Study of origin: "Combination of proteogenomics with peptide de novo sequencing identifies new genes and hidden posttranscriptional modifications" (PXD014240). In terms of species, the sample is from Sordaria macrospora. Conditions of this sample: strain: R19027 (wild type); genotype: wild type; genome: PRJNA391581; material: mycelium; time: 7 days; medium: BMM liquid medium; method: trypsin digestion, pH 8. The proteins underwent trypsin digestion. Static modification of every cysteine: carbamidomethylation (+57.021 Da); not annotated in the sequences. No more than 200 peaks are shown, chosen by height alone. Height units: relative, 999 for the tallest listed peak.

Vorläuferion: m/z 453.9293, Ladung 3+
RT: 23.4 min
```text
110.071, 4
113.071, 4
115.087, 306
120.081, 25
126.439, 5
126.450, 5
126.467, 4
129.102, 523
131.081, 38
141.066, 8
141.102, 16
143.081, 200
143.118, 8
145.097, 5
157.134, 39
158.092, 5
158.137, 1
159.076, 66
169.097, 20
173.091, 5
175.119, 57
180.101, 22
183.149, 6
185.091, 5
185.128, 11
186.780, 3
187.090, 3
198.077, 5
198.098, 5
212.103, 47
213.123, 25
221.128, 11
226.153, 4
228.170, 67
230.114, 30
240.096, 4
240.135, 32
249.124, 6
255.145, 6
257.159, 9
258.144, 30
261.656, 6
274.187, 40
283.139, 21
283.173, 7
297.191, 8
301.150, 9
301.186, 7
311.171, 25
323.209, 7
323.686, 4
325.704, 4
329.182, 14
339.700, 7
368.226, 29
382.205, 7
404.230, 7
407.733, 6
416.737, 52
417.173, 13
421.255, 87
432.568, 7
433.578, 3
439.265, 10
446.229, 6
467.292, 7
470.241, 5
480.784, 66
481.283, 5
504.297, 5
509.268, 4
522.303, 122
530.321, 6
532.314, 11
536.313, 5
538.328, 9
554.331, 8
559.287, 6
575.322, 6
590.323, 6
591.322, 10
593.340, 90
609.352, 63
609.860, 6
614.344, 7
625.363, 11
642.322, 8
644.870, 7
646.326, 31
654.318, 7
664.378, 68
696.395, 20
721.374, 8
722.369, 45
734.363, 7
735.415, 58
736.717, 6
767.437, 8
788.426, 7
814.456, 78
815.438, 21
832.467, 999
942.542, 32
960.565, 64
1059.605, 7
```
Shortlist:
#1 AASAVKPAAATFVR - very high
Theoretical neutral mass: 1358.7670 Da
From protein: Superoxide dismutase (SMACR_05700, A0A8S8ZSY2)
Location: 18-31
Protein's organism: Sordaria macrospora
Order taken from the database: none
Ion assignments:
ion	m/z
y1 +R	175.12
y2 +V	274.19
y3 +F	421.26
y4 +T	522.30
y4(2+)	261.66
y5 +A	593.34
y6 +A	664.38
y7 +A	735.42
y8 +P	832.47
y8(2+)	416.74
y9 +K	960.57
y9(2+)	480.78
y10(2+) +V	530.32
y12(2+) +SA	609.35
y13(2+) +A	644.87
b2 +AA	143.08
b3 +S	230.11
b4 +A	301.15
b7 +VKP	625.36
b9 +AA	767.44
y1-NH3	158.09
y2-NH3	257.16
y3-NH3	404.23
y4-H2O	504.30
y6-H2O(2+)	323.69
y8-H2O	814.46
y8-NH3	815.44
y8-H2O(2+)	407.73
y9-H2O	942.54
b3-H2O	212.10
b4-H2O	283.14
b5-H2O	382.21
b8-H2O(2+)	339.70
a2	115.09
int. AS-CO	131.08
int. AS-H2O	141.07
int. PA-CO	141.10
int. AT-CO	145.10
int. AS	159.08
int. PA	169.10
int. AT	173.09
int. TF-CO	221.13
int. KP	226.15
int. VK	228.17
int. PAA	240.14
int. TF	249.12
int. SAV	258.14
int. KPA	297.19
int. PAAA	311.17
int. ASAV	329.18
int. KPAA	368.23
int. PAAATF	559.29
immonium F	120.08
y9(2+) 13C	481.28
y12(2+) 13C	609.86